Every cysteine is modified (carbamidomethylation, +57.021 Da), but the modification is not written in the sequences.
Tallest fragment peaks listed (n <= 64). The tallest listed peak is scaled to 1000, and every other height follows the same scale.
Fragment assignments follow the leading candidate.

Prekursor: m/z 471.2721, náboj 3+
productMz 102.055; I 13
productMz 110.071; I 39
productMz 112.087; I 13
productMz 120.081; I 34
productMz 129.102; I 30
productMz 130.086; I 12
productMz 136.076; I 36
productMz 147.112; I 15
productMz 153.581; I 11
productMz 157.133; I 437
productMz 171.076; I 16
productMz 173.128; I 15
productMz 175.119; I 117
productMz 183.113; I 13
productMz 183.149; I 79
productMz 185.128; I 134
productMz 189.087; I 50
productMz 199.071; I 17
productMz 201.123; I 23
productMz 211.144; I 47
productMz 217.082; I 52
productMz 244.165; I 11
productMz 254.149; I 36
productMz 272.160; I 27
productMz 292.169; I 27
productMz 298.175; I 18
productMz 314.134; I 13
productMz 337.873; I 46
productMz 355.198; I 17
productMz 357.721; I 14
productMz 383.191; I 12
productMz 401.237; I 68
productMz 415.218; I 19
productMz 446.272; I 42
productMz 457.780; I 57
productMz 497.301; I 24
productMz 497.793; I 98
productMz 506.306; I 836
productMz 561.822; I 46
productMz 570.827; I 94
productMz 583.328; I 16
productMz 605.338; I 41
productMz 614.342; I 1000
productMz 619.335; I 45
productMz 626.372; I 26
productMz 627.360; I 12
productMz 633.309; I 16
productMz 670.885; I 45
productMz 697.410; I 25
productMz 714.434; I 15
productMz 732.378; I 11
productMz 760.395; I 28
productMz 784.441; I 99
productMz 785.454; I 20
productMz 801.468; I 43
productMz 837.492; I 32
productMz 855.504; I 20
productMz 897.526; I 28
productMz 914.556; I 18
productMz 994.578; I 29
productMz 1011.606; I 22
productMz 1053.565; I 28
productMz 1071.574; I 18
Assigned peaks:
102.055	imm. E
112.087	imm. R-NH3
157.133	a(2)
173.128	int(LS-CO)
175.119	y(1)
183.113	int(LS-H2O)
183.149	int(PL-CO)
185.128	b(2)
189.087	int(SE-CO)
199.071	int(SE-H2O)
201.123	int(LS)
211.144	int(PL)
217.082	int(SE)
244.165	a(3)
254.149	b(3)-H2O
272.160	b(3)
298.175	int(PLS)
314.134	int(SEP)
357.721	y(6)^2+
383.191	b(4)-H2O
401.237	y(7)^2+
457.780	y(8)^2+
497.301	y(9)-H2O^2+
497.793	y(9)-NH3^2+
506.306	y(9)^2+
561.822	y(10)-H2O^2+
570.827	y(10)^2+
605.338	y(11)-H2O^2+
614.342	y(11)^2+
626.372	y(5)-NH3
670.885	y(12)^2+
697.410	y(6)-NH3
714.434	y(6)
784.441	y(7)-NH3
801.468	y(7)
897.526	y(8)-NH3
914.556	y(8)
994.578	y(9)-NH3
1011.606	y(9)
Suggested sequence: ALSEPLSAAQLRR 99%
Elemental formula: C60H106N20O19
Matched intensity: 86%
Backbone bonds with an ion: 8 of 12
Order taken from the database: A8-R12

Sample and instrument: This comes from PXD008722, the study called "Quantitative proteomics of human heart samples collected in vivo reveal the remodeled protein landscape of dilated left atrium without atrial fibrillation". Origin (species): Homo sapiens. Digestion of the proteins employed trypsin. Acquisition details: instrument Q Exactive, fragmentation HCD.